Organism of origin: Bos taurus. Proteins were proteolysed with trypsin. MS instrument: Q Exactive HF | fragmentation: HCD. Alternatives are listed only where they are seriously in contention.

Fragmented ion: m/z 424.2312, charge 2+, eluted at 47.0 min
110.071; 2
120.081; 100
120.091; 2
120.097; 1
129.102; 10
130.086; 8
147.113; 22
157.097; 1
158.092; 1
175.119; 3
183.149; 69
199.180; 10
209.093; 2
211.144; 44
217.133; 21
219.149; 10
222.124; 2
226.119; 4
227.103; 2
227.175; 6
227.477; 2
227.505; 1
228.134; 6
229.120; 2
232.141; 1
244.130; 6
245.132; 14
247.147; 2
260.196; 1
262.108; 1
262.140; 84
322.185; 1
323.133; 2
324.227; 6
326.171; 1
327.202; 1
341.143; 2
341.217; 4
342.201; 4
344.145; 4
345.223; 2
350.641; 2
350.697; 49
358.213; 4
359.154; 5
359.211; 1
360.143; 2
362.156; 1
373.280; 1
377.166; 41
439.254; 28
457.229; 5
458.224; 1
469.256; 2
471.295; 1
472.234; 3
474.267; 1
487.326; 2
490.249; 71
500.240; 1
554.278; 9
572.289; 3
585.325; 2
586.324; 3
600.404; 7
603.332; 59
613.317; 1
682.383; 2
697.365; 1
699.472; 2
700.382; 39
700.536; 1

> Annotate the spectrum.
147.113 y1 +K
262.140 y2 +D
377.166 y3 +D
490.249 y4 +I
603.332 y5 +I
700.382 y6 +P
350.697 y6²⁺
245.132 b2 +FP
358.213 b3 +I
471.295 b4 +I
586.324 b5 +D
129.102 y1-H2O
130.086 y1-NH3
244.130 y2-H2O
359.154 y3-H2O
360.143 y3-NH3
472.234 y4-H2O
585.325 y5-H2O
682.383 y6-H2O
217.133 a2
183.149 PI-CO internal
199.180 II-CO internal
211.144 PI internal
227.175 II internal
324.227 PII internal
342.201 IID internal
344.145 IDD internal
439.254 PIID internal
457.229 IIDD internal
554.278 PIIDD internal
120.081 imm. F

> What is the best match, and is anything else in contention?
FPIIDDK (0.99)

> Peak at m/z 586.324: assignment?
You are looking at b5 at m/z 586.324, which corresponds to the first 5 residues (FPIID), charge 1+.

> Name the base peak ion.
What appears at m/z 120.081 is imm. F, namely the immonium ion of phenylalanine.